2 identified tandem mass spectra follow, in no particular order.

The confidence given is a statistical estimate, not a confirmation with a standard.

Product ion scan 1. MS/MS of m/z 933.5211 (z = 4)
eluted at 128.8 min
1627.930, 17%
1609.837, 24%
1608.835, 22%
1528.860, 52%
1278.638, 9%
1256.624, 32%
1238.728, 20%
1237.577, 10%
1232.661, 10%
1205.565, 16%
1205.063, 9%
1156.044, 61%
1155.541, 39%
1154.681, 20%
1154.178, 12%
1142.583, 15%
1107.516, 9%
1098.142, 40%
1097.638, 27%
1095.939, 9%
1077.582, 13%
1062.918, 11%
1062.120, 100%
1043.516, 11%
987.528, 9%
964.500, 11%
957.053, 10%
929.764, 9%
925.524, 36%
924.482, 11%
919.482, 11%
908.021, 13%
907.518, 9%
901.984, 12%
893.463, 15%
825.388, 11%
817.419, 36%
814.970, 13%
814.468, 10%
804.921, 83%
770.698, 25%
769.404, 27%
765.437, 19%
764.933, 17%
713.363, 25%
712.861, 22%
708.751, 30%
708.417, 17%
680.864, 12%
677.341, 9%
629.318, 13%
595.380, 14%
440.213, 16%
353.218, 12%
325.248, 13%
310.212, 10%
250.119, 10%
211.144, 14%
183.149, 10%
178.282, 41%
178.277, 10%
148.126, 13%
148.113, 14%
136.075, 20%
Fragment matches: [(893.463, "y7"), (964.500, "y8"), (1077.582, "y9"), (1528.860, "y13"), (764.933, "y13++"), (1627.930, "y14"), (814.468, "y14++"), (907.518, "y16++"), (957.053, "y17++"), (1062.120, "y19++"), (708.417, "y19+++"), (1097.638, "y20++"), (1154.178, "y21++"), (817.419, "b7"), (1043.516, "b9"), (1142.583, "b10"), (1256.624, "b11"), (677.341, "b12++"), (712.861, "b13++"), (769.404, "b14++"), (1608.835, "b15"), (804.921, "b15++"), (183.149, "int LP-CO"), (211.144, "int LP"), (310.212, "int VLP"), (353.218, "int PALA"), (440.213, "int PEVN"), (595.380, "int PLVSVV"), (136.075, "immonium Y"), (708.751, "y19+++ iso1"), (713.363, "b13++ iso1"), (765.437, "y13++ iso1"), (814.970, "y14++ iso1"), (908.021, "y16++ iso1"), (1098.142, "y20++ iso1"), (1154.681, "y21++ iso1"), (1609.837, "b15 iso1")]
Call: ADDRFVLPEVNPALAPLVSVVPLQLIAYYAALHR
Estimated probability: 0.90
Alternative assignments: none close
Mods: none; Molecular formula: C175H276N44O46; Protein match: Glutamine--fructose-6-phosphate aminotransferase [isomerizing] (glmS, P0CI73)

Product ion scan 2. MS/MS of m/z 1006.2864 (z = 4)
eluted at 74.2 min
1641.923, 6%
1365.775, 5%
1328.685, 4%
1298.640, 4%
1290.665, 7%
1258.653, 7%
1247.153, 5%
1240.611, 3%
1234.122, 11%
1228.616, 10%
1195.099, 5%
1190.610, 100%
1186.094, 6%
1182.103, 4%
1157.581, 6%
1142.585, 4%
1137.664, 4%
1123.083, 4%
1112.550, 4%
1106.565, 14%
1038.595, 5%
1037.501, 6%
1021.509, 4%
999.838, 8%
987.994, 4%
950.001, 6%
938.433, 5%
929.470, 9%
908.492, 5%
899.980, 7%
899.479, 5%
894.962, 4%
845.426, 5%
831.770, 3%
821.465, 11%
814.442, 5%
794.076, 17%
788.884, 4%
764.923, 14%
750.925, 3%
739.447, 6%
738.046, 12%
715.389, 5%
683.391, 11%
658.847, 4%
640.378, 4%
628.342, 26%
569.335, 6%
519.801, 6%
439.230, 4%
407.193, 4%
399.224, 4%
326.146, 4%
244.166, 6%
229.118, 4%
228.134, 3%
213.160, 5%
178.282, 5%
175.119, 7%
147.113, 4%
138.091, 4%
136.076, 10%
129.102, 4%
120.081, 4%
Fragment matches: [(175.119, "y1"), (950.001, "y17++"), (1106.565, "y20++"), (738.046, "y20+++"), (1190.610, "y22++"), (794.076, "y22+++"), (1247.153, "y23++"), (831.770, "y23+++"), (1328.685, "y24++"), (640.378, "b6"), (739.447, "b7"), (1038.595, "b10"), (519.801, "b10++"), (1137.664, "b11"), (569.335, "b11++"), (1365.775, "b13"), (683.391, "b13++"), (764.923, "b14++"), (1641.923, "b15"), (821.465, "b15++"), (1182.103, "y22-NH3++"), (213.160, "int LV"), (228.134, "int VQ"), (229.118, "int LD"), (399.224, "int VLDA"), (136.076, "immonium Y")]
Call: NKGVQLVLDAVLDYLPAPTDVAAIKGTRPDTNEEIER picked at isotope +1
Estimated probability: 0.90
Alternative assignments: none close
Mods: none; Molecular formula: C176H290N48O59; Protein match: Elongation factor G (fusA, P80868)

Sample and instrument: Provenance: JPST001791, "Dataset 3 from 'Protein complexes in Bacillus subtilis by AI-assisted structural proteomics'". The sample analysed here came from Bacillus subtilis subsp. subtilis str. 168. The enzyme used for digestion was trypsin. For these measurements the instrument was Orbitrap Fusion Lumos.